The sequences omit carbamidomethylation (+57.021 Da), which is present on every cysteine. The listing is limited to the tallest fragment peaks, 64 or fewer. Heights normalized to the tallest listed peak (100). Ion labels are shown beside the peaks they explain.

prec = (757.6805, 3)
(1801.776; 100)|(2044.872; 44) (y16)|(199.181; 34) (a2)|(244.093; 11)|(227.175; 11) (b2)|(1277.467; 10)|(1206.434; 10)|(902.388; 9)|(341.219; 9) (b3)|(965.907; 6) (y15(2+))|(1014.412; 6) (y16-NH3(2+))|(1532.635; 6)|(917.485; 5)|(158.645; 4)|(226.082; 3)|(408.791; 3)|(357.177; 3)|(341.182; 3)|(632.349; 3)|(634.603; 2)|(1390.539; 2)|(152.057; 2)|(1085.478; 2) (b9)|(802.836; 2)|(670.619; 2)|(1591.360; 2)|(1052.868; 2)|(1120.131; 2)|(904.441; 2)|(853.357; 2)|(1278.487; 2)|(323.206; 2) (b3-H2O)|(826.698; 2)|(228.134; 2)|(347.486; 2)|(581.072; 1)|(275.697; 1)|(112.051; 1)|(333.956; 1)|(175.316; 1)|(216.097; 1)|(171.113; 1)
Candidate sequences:
- LINDDDVHYNCRAYFNNK (tentative, 60%)
Neutral mass: 2270.020 Da

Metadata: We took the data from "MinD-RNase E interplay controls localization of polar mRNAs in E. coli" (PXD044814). Sample species: Escherichia coli. The sample: strain: chi1488 (minicell-producing); material: minicells (cell poles); extract: anti-GFP pull-down of MS2-GFP-bound RNA, on-bead tryptic digest. Cleaved with trypsin. Measured on Q Exactive Plus. Where isotope peaks gave a fragment's charge, it was converted to its singly charged m/z.